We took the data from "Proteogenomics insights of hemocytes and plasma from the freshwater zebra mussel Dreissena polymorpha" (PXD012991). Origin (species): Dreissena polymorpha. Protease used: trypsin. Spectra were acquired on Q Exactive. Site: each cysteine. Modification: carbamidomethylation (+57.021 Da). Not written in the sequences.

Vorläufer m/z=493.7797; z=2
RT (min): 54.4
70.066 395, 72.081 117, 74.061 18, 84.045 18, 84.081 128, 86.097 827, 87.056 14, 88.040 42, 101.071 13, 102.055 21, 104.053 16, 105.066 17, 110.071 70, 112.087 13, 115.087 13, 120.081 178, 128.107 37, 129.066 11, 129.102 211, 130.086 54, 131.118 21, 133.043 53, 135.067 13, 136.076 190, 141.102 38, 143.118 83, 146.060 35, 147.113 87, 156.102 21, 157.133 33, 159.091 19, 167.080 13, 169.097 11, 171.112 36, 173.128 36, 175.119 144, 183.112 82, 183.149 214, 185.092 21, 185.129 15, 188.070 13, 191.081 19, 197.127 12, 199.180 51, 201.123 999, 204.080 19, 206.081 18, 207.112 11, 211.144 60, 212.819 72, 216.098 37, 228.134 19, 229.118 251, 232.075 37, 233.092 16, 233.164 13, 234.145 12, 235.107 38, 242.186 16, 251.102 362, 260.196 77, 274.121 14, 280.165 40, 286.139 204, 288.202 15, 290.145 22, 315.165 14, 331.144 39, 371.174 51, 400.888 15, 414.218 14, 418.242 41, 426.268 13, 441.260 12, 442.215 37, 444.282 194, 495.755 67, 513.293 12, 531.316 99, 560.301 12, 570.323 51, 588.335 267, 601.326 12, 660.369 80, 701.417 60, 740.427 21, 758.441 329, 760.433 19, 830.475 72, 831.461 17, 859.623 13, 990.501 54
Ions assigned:
70.066	imm P
84.081	imm K-NH3
86.097	imm L/I
88.040	a1
129.102	y1-H2O
130.086	y1-NH3
143.118	LG-CO internal
147.113	y1
167.080	SP-H2O internal
171.112	LG internal
185.092	SP internal
201.123	a2
228.134	GLG internal
229.118	b2
242.186	y2-H2O
260.196	y2
286.139	b3
315.165	GLGS internal
426.268	y4-H2O
444.282	y4
531.316	y5
570.323	y6-H2O
588.335	y6
701.417	y7
740.427	y8-H2O
758.441	y8
Peptide call: DLGLGSPSLK (confident, 99%)
PTMs: none
Formula: C43H75N11O15
Cleavages seen: 7 of 9
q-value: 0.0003
Taxon: Dreissena polymorpha
Observed mass: 985.545 Da
Probable second peptide in the scan: DYPLCAVELKDR (3+), giving y1 175.119, y2 290.145, y3 418.242, y5 660.369, y7 830.475, y8 990.501